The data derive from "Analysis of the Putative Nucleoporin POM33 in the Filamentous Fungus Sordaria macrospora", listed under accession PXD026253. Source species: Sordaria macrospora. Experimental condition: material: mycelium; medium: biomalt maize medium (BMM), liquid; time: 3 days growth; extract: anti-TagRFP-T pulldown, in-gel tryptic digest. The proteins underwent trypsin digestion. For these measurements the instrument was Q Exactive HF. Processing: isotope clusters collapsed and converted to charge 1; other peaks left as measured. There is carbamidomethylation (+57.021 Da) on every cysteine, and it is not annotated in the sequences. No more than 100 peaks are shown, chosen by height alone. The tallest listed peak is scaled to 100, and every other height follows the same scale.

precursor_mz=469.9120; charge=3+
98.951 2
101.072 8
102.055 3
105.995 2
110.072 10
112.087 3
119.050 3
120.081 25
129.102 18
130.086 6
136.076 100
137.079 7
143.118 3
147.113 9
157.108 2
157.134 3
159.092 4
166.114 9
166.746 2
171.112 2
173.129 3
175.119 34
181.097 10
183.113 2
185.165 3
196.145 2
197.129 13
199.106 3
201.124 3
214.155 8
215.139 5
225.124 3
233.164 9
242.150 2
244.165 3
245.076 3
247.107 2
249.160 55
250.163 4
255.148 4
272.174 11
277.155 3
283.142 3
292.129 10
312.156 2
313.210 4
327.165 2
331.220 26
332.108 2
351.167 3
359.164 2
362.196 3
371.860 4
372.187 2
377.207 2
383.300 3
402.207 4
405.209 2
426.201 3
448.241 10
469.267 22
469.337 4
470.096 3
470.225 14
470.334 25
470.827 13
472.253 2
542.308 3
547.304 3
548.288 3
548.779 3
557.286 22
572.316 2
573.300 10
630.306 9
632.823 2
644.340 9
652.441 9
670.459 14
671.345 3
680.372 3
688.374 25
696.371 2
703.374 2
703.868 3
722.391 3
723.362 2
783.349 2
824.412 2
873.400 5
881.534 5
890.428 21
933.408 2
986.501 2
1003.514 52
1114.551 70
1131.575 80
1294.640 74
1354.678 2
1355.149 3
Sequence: LYQLSDELDRR [0.99]
Mods: none | Theoretical neutral mass: 1406.7154 Da | Precursor error: -0.9 ppm | Cleavages seen: 8 of 10 | Protein match: D-arabinono-1,4-lactone oxidase (SMACR_02909, A0A8S8ZZR2) | Observed mass: 1406.714 Da
Annotation: 101.07 (immonium Q); 102.06 (immonium E); 112.09 (immonium R-NH3); 136.08 (immonium Y); 137.08 (immonium Y 13C); 157.11 (y_1-H2O); 166.11 (y_2++); 173.13 (internal LS-CO); 175.12 (y_1); 183.11 (internal LS-H2O); 201.12 (internal LS); 214.16 (internal QL-CO); 242.15 (internal QL); 245.08 (internal DE); 249.16 (a_2); 250.16 (a_2 13C); 277.16 (b_2); 292.13 (internal YQ); 313.21 (y_2-H2O); 331.22 (y_2); 332.11 (internal SDE); 402.21 (y_6++); 405.21 (b_3); 542.31 (y_4-NH3); 557.29 (y_9-H2O++); 671.35 (y_5-NH3); 688.37 (y_5); 873.40 (y_7-NH3); 890.43 (y_7); 1003.51 (y_8); 1114.55 (y_9-NH3); 1131.58 (y_9); 1294.64 (y_10)